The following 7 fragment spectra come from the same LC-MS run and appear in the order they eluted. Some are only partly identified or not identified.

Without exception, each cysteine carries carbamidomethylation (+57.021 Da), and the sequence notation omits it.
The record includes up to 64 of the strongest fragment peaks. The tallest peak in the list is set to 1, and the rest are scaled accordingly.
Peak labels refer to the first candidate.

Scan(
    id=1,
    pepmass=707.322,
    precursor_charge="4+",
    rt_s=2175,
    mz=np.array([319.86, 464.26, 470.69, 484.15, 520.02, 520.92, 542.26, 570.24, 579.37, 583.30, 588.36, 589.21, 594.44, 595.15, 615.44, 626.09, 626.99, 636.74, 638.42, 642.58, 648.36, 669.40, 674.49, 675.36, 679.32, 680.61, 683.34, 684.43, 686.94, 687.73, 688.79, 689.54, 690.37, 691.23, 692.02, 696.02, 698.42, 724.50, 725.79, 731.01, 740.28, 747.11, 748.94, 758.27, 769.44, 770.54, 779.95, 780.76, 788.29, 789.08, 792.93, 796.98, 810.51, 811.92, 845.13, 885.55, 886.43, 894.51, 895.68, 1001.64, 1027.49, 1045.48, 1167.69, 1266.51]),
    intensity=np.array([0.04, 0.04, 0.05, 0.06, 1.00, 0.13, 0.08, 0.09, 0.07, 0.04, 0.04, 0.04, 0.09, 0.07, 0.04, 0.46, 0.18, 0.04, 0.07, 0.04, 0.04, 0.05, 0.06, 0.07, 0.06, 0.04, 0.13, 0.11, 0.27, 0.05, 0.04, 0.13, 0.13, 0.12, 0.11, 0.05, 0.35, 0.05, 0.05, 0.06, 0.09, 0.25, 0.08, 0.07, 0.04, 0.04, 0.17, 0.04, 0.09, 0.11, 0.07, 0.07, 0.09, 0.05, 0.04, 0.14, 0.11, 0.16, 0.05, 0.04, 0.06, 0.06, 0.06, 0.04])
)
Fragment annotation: 542.26 y5, 520.02 y9++, 626.09 y11++ +PD, 683.34 y12++ +D, 748.94 y13++ +M, 594.44 y15+++ +M(ox)H, 690.37 y18+++ +GTE, 747.11 y20+++ +GI, 588.36 b5, 758.27 b7 +GI, 1045.48 b10 +GTE, 731.01 b13++ +M(ox)HM, 788.29 b14++ +D, 894.51 b16++ +PD, 570.24 b5-H2O, 1027.49 b10-H2O, 885.55 b16-H2O++
Sequence: EYTGHGIGTEM(ox)HMDPDVPNWGRPGR via the M+1 peak
Certainty: moderate, 75%
Next best: EYTGHGIGTEMHM(ox)DPDVPNWGRPGR via the M+1 peak (very low, 15%)
The doubt is over which residue is modified.

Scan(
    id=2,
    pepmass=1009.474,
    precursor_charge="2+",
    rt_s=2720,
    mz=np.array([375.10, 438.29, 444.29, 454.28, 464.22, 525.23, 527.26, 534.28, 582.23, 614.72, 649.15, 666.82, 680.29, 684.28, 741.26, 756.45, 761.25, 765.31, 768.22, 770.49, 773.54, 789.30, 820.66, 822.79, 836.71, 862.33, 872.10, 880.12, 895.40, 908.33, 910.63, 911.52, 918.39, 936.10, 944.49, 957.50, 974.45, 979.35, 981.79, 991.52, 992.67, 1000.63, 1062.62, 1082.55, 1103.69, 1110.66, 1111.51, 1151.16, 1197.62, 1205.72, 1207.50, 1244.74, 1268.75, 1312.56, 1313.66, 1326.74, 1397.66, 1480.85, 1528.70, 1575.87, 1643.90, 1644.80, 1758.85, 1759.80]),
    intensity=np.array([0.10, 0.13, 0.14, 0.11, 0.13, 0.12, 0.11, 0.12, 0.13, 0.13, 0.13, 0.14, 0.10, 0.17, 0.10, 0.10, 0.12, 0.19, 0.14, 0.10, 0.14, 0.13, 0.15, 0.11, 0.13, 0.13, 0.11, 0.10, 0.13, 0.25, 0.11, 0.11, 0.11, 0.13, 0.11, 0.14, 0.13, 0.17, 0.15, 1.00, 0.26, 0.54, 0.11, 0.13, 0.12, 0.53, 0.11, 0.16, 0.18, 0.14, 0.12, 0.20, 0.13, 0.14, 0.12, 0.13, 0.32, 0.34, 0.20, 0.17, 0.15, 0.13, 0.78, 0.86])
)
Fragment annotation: 908.33 y8, 444.29 b4, 1110.66 b10, 1197.62 b11 +S, 1268.75 b12 +A, 1397.66 b13 +E, 1528.70 b14 +M, 1643.90 b15 +D, 1758.85 b16 +D, 880.12 b16++, 1082.55 a10, 1000.63 prec-H2O++, 1111.51 b10 isotope, 1644.80 b15 isotope, 1759.80 b16 isotope
Sequence: MVGRPGYSYVSAEMDDIK
Certainty: very high, 99%

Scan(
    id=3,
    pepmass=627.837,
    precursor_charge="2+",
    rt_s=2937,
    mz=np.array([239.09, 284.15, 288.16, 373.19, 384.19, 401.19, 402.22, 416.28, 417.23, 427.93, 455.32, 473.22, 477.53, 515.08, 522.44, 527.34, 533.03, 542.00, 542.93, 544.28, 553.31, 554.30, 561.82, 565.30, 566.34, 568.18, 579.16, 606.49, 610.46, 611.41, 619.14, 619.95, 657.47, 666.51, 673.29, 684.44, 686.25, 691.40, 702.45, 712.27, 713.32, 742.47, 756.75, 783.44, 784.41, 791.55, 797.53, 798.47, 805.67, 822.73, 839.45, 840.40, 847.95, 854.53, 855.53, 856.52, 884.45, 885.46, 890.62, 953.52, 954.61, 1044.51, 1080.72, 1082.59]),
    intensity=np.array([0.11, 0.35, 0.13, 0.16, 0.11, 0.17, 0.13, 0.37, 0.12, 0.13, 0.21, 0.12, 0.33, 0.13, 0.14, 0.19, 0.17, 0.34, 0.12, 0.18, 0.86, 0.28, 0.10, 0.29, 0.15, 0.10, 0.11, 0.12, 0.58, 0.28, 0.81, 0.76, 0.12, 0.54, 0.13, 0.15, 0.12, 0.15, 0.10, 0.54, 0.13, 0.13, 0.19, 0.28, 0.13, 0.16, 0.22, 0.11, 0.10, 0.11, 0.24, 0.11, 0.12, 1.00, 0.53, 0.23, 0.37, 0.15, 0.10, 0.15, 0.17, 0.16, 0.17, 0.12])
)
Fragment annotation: 288.16 y2 +LR, 416.28 y3 +Q, 553.31 y4 +H, 666.51 y5 +L, 797.53 y6 +M, 854.53 y7 +G, 427.93 y7++, 953.52 y8 +V, 477.53 y8++, 1082.59 y9 +E, 542.00 y9++, 401.19 b4, 702.45 b7 +GML, 839.45 b8 +H, 1080.72 b10 +QL, 284.15 b3-H2O, 684.44 b7-H2O, 373.19 a4, 619.14 prec-H2O++, 417.23 y3 isotope, 554.30 y4 isotope, 798.47 y6 isotope, 840.40 b8 isotope, 855.53 y7 isotope
Sequence: ATEVGMLHQLR
Certainty: very high, 99%

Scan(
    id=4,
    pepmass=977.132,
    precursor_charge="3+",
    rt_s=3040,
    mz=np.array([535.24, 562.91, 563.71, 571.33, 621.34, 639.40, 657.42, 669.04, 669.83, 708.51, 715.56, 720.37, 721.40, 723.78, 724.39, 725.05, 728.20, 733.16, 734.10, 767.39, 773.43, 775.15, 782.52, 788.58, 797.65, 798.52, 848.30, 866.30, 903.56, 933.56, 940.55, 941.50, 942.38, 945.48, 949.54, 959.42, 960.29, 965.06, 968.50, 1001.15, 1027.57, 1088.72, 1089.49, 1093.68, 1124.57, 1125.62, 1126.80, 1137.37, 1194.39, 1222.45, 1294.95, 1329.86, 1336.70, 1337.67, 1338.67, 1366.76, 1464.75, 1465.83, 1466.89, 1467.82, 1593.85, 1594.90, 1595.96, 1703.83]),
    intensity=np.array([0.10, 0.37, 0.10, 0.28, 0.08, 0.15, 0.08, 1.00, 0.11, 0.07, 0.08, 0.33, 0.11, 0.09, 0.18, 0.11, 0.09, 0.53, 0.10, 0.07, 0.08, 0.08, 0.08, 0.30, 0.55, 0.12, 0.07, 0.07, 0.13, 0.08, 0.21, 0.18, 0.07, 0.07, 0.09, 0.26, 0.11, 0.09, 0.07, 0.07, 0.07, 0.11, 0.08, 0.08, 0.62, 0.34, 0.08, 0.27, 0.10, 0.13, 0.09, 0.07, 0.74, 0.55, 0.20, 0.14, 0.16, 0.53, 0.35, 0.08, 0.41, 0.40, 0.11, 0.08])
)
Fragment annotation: 535.24 y5, 720.37 y7 +GQ, 940.55 y9 +GY, 1027.57 y10 +S, 1124.57 y11 +P, 562.91 y11++, 1336.70 y13 +PD, 669.04 y13++, 1464.75 y14 +Q, 782.52 y15++ +V, 965.06 y18++ +HDI, 1093.68 y21++ +ADA, 1137.37 y22++ +S, 1222.45 y24++ +GI, 1329.86 y27++ +AGS, 657.42 b8, 1366.76 b15, 1465.83 b16 +V, 1593.85 b17 +Q, 797.65 b17++, 903.56 b19++ +PD, 773.43 y15-H2O++, 639.40 b8-H2O, 788.58 b17-H2O++, 733.16 y14++ or b16++, 721.40 y7 isotope, 1125.62 y11 isotope, 1337.67 y13 isotope, 1466.89 b16 isotope, 1594.90 b17 isotope
Sequence: GTLAGSGISADAHDIVQPDPSGYGQASAMR
Certainty: high, 90%

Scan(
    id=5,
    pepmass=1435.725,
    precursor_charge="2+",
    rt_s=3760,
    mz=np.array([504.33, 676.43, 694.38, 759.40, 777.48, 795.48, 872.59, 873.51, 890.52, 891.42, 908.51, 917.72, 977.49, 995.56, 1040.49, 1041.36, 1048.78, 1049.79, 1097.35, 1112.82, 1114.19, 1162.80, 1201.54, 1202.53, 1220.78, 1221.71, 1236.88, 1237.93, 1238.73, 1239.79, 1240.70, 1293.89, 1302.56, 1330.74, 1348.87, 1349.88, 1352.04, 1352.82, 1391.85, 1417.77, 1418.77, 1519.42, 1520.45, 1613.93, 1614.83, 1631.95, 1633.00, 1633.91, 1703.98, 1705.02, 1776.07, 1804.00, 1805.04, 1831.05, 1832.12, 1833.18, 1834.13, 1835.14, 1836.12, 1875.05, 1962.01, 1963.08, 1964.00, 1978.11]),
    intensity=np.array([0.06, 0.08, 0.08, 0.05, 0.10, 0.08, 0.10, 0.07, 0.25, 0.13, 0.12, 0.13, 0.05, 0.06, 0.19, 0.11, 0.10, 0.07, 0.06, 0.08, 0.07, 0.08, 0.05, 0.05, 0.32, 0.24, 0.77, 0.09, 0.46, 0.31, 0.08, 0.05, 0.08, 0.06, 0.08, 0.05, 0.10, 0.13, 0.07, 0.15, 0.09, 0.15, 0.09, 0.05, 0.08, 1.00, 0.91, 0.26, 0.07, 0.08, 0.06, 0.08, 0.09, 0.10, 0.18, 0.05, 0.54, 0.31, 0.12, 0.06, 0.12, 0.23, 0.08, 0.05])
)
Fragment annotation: 1162.80 y11, 1348.87 y13 +GE, 1631.95 y16 +PSV, 1804.00 y18 +GD, 1875.05 y19 +A, 1962.01 y20 +S, 1302.56 y27++, 694.38 b7, 795.48 b8 +T, 908.51 b9 +I, 995.56 b10 +S, 1238.73 b13 +AGD, 1097.35 b23++, 1330.74 y13-H2O, 1613.93 y16-H2O, 1614.83 y16-NH3, 1236.88 y26-H2O++, 504.33 b5-H2O, 676.43 b7-H2O, 777.48 b8-H2O, 890.52 b9-H2O, 977.49 b10-H2O, 1048.78 b11-H2O, 891.42 b9-H2O isotope, 1049.79 b11-H2O isotope, 1239.79 b13 isotope, 1349.88 y13 isotope, 1633.00 y16 isotope, 1805.04 y18 isotope
Sequence: EHIAATATISAGDPSVGETIAEAMDKVGK via the M+1 peak
Certainty: high, 90%

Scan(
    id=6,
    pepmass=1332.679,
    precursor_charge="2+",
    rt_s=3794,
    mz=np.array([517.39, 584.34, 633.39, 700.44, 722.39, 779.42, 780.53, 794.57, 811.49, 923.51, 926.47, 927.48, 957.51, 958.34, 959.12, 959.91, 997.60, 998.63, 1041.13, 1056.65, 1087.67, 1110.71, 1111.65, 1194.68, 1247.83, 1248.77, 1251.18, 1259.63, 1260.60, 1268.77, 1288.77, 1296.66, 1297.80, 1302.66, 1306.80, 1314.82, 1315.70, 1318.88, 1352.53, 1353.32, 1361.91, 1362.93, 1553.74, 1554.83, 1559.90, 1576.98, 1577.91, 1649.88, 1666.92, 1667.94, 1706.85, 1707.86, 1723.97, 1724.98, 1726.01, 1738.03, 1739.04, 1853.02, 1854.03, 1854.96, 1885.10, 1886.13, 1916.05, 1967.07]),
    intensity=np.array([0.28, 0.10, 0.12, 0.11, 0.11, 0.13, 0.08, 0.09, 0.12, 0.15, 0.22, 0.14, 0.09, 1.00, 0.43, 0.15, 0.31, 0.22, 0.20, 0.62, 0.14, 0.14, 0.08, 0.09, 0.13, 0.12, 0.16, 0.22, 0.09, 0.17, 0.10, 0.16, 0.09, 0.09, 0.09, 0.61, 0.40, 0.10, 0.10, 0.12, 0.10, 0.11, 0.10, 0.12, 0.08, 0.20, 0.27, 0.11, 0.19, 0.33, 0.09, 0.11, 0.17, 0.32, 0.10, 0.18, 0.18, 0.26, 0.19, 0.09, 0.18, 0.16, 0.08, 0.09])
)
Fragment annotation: 517.39 y4, 779.42 y6 +FD, 926.47 y7 +F, 997.60 y8 +A, 1110.71 y9 +I, 1247.83 y10 +H, 1362.93 y11 +N(deam), 1577.91 y13 +SQ, 1724.98 y14 +F, 1854.03 y15 +E, 1967.07 y16 +L, 1041.13 y17++ +N, 584.34 b5, 811.49 b7 +NL, 1087.67 b9 +EF, 1302.66 b11 +SQ, 1554.83 b13 +N(deam)H, 1667.94 b14 +I, 1559.90 y13-H2O, 794.57 b7-NH3, 923.51 b8-NH3, 1649.88 b14-H2O, 927.48 y7 isotope, 998.63 y8 isotope, 1111.65 y9 isotope, 1248.77 y10 isotope, 1726.01 y14 isotope, 1854.96 y15 isotope
Sequence: NLNIENLEFSQN(deam)HIAFFDKIEK
Certainty: moderate, 75%
Next best: NLNIENLEFSQNHIAFFDKIEK via the M+1 peak (very low, 10%); NLNIENLEFSQ(deam)NHIAFFDKIEK (very low, 5%)
The 1 Da shift has two readings: isotope or deamidation.

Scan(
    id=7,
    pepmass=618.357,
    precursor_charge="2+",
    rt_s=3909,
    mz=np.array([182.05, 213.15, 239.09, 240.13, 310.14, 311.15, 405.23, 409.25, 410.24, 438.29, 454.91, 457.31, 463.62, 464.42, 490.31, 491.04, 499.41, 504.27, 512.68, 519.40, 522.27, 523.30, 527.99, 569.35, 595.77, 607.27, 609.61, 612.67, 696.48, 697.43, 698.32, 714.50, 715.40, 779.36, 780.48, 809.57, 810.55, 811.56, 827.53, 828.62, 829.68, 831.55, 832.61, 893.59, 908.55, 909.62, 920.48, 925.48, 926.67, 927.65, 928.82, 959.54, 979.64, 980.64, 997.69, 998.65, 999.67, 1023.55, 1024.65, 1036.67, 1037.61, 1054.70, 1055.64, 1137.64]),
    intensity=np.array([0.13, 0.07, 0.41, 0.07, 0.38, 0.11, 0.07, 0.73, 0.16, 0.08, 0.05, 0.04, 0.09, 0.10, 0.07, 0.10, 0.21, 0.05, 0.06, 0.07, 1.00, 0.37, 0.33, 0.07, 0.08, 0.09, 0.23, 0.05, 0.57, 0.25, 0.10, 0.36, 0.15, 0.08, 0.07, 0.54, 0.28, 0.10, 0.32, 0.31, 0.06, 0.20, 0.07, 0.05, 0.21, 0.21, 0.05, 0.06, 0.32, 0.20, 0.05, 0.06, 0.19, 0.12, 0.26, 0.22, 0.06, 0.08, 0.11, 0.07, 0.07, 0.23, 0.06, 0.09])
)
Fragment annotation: 182.05 y1 +Y, 239.09 y2 +G, 310.14 y3 +A, 409.25 y4 +V, 522.27 y5 +I, 831.55 y8 +PLV, 959.54 y9 +K, 405.23 b3 +EFK, 714.50 b6 +PLV, 827.53 b7 +I, 926.67 b8 +V, 997.69 b9 +A, 499.41 b9++, 1054.70 b10 +G, 527.99 b10++, 504.27 y5-H2O, 696.48 b6-H2O, 809.57 b7-H2O, 908.55 b8-H2O, 909.62 b8-NH3, 979.64 b9-H2O, 1036.67 b10-H2O, 609.61 prec-H2O++, 410.24 y4 isotope, 523.30 y5 isotope, 715.40 b6 isotope, 832.61 y8 isotope, 927.65 b8 isotope, 1055.64 b10 isotope
Sequence: EFKPLVIVAGY
Certainty: very high, 99%

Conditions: Sample organism: Cutibacterium granulosum DSM 20700. The digestion used trypsin. Acquisition details: instrument Orbitrap Fusion Lumos, fragmentation CID. Fragment masses are of low resolution, good to about 0.5 m/z.